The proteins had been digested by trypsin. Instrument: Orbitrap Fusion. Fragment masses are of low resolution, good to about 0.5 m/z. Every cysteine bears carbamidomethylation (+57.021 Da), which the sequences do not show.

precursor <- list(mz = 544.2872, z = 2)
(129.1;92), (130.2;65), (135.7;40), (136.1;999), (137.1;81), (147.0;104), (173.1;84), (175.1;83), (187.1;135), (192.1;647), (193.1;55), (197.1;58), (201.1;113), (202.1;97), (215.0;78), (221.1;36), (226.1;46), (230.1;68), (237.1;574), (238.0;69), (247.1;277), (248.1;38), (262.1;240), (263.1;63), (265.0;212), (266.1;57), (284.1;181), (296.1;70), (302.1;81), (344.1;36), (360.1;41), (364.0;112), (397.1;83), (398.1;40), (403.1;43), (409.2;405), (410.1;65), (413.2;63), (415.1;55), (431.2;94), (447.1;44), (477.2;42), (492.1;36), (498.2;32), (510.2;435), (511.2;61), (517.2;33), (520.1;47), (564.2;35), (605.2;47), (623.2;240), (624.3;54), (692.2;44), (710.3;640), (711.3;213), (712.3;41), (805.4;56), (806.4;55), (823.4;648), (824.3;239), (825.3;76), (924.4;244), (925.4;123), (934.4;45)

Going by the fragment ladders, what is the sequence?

Precursor: m/z 544.2872; charge: 2+; neutral mass: 1086.560 Da.

Beginning at water plus a proton (19.018), read the y ions from the C-terminus:
y1 147.0: +128.0 = K/Q
y2 262.1: +115.1 = D
y3 409.2: +147.1 = F
y4 510.2: +101.0 = T
y5 623.2: +113.0 = L/I
y6 710.3: +87.1 = S
y7 823.4: +113.1 = L/I
y8 924.4: +101.0 = T
The whole peptide (MH+) lies 163.2 above the last y ion, matching Y

Result: YTLSLTFDK, 1086.560 Da (calculated). The steps do not tell L from I or K from Q, so the letters chosen there are not shown by the ladders.

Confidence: 0.99
Fragment ions: 147.0 = y1, 262.1 = y2, 409.2 = y3, 510.2 = y4, 623.2 = y5, 710.3 = y6, 823.4 = y7, 924.4 = y8, 265.0 = b2, 129.1 = y1-H2O, 492.1 = y4-H2O, 605.2 = y5-H2O, 692.2 = y6-H2O, 805.4 = y7-H2O, 247.1 = b2-H2O, 360.1 = b3-H2O, 447.1 = b4-H2O, 237.1 = a2, 410.1 = y3 iso1, 511.2 = y4 iso1, 624.3 = y5 iso1, 711.3 = y6 iso1, 824.3 = y7 iso1, 925.4 = y8 iso1